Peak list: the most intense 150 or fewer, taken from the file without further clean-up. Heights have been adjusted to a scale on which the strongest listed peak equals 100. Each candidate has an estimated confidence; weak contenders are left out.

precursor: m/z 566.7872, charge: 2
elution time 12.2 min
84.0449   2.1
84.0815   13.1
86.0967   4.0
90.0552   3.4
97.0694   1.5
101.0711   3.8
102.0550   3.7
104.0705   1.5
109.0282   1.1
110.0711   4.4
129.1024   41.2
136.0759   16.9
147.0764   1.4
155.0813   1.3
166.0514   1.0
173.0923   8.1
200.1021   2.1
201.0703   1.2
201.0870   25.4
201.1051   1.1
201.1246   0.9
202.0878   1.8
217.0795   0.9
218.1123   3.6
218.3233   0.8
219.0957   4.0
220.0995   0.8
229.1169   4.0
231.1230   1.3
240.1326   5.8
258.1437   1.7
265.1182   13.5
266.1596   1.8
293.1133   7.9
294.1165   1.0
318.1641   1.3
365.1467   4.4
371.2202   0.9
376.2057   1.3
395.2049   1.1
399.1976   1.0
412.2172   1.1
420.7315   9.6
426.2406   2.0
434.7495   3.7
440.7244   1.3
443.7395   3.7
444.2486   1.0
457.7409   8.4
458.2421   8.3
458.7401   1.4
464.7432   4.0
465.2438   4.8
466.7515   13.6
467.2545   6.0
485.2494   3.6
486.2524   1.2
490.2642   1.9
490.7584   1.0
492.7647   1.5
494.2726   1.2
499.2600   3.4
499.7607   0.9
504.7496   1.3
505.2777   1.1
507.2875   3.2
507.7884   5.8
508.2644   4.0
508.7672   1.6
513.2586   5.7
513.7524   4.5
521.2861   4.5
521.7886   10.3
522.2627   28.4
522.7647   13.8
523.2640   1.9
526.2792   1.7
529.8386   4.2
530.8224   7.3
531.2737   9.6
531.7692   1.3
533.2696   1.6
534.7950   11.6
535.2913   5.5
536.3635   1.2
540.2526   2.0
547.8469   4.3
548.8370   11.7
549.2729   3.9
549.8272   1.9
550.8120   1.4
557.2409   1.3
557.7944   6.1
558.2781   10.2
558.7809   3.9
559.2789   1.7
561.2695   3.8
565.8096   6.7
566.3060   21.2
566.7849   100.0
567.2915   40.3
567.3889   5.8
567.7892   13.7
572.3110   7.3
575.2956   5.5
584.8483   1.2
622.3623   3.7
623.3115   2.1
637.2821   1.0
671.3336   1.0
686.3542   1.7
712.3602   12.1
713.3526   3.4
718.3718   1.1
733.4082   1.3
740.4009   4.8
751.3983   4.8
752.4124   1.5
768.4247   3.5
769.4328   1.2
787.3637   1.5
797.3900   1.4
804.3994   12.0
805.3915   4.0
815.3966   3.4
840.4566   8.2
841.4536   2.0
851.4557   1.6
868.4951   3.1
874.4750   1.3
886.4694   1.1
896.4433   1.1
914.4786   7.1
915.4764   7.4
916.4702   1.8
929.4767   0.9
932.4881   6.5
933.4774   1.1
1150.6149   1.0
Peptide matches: {"YEKHKEVEA": 0.99}
PTMs: none
Elemental formula: C50H77N13O17
Monoisotopic mass: 1131.5560 Da
Error: +3.4 ppm
Share of listed intensity explained: 52%
Bond coverage: 8 of 8
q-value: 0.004
From protein: Eukaryotic translation initiation factor 5B (EIF5B, O60841)
Residues: 919-927
Measured neutral mass: 1131.560 Da
Order not shown by the fragments: none
Assigned peaks:
- 566.78: precursor++
- 567.29: precursor++ iso1
- 522.26: b8++
- 201.09: y2-H2O
- 136.08: immonium Y
- 522.76: b8++ iso1
- 567.79: precursor++ iso2
- 265.12: a2
- 84.08: immonium K-NH3
- 712.36: y6
- 558.28: b4
- 420.73: y7++
- 457.74: b7++
- 458.24: b7++ iso1
- 840.46: y7
- 293.11: b2
- 915.48: b7 iso1
- 914.48: b7
- 513.26: b8-H2O++
- 575.30: y5
- 513.75: b8-NH3++
- 110.07: immonium H
- 219.10: y2
- 102.06: immonium E
- 485.25: y8++
- 90.06: y1
- 815.40: b6
- 84.04: immonium E-H2O
- 841.45: y7 iso1
- 540.25: b4-H2O
- 523.26: b8++ iso2
- 559.28: b4 iso1
- 686.35: b5
- 458.74: b7++ iso2
- 797.39: b6-H2O
- 318.16: y3
- 494.27: int HKEV
- 486.25: int KEVE
- 395.20: int EKH
- 896.44: b7-H2O
- 412.22: y7-NH3++
- 294.12: b2 iso1
- 399.20: b6-H2O++
- 220.10: y2 iso1

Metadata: The biological source of the sample is Homo sapiens. Conditions of this sample: strain: HMy2.C1R transfected with HLA-B*40:02; material: B lymphoblastoid cells; extract: HLA class I-bound peptides (W6/32 immunoaffinity, acid elution). The peptides under study were measured in the absence of a protease digestion step. Setup: Q Exactive, HCD.